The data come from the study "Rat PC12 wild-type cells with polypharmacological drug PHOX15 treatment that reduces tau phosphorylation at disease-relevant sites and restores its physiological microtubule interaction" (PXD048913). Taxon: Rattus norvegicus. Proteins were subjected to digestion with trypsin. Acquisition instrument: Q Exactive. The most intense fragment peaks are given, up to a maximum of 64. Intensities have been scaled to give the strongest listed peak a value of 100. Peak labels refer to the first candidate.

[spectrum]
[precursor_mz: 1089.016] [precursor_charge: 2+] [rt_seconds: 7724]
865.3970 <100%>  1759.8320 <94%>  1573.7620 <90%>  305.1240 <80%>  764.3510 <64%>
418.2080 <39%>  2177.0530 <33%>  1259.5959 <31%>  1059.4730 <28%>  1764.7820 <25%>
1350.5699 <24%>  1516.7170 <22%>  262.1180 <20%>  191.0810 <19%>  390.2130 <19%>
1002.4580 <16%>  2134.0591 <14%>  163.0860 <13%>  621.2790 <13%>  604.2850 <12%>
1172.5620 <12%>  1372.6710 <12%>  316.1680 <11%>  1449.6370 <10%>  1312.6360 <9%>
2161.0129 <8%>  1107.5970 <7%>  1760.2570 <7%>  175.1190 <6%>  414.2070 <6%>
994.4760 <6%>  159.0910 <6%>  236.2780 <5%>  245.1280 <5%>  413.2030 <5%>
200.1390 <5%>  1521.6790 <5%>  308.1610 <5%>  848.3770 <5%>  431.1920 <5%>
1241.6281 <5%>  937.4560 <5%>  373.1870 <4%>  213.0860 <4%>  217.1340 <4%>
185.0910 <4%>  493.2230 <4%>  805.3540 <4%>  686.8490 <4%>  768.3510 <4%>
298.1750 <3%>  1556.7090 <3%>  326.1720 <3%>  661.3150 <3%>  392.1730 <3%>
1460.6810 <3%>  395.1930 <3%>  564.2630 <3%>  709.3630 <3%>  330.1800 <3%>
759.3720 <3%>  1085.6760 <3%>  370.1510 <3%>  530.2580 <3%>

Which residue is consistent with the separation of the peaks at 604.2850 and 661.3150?
The residue mass of glycine (G) is 57.0215, which matches the gap of 57.0300.

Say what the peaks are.
175.1190 (y1), 392.1730 (y3), 493.2230 (y4), 564.2630 (y5), 621.2790 (y6), 768.3510 (y7), 865.3970 (y8), 1002.4580 (y9), 1059.4730 (y10), 1172.5620 (y11), 1259.5959 (y12), 1372.6710 (y13), 686.8490 (y13++), 1516.7170 (y15), 1573.7620 (y16), 1759.8320 (y17), 191.0810 (b1), 305.1240 (b2), 418.2080 (b3), 604.2850 (b4), 661.3150 (b5), 805.3540 (b7), 1312.6360 (b12), 848.3770 (y8-NH3), 1556.7090 (y16-NH3), 163.0860 (a1), 390.2130 (a3), 217.1340 (internal PF-CO), 245.1280 (internal PF), 373.1870 (internal PFGA), 159.0910 (imm(W))

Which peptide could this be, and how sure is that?
- [+43.0058]-FNIWGGSLSLGHPFGATGC[+57.0215]R, highly likely